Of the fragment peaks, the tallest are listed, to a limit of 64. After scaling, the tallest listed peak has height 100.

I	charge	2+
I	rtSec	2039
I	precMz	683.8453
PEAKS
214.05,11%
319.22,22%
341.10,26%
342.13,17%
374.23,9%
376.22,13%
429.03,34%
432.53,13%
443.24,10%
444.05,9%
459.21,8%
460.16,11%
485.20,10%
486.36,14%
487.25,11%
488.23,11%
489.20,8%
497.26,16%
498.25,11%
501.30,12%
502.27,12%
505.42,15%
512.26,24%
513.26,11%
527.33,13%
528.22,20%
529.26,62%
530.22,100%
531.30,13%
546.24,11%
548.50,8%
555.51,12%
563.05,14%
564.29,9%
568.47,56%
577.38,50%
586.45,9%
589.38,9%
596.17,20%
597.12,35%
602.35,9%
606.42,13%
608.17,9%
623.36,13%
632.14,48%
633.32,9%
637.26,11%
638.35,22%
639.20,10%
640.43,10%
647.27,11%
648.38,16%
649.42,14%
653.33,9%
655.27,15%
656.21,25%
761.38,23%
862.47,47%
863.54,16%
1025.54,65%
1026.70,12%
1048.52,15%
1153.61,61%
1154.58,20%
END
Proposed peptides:
* NVQYTEEAITAK (confident)
Formula: C59H95N15O22 | Calculated monoisotopic mass: 1365.6776 Da | Precursor error: -1.1 ppm | Matched intensity: 35% | Bonds covered: 5 of 11 | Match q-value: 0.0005 | Protein: Inositol-3-phosphate synthase (TCDM_08270, V5B836) | Position in protein: 11-22 | Species: Trypanosoma cruzi | Neutral mass: 1365.676 Da
Fragment annotation: y9 1025.54, y10 1153.61, y10-H2O++ 568.47, y10++ 577.38, y8 862.47, y7 761.38, y3 319.22, y10 iso1 1154.58, y8 iso1 863.54, b9 1048.52, y5-NH3 486.36, b5 606.42, y9 iso1 1026.70, b4-NH3 488.23, b2 214.05, b5-NH3 589.38

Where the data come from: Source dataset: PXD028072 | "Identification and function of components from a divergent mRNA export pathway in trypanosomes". The sample originates from Trypanosoma cruzi Dm28c. Protein cleavage by trypsin. Mass spectrometer: LTQ Orbitrap XL ETD. Fragment m/z values are accurate only to about 0.5.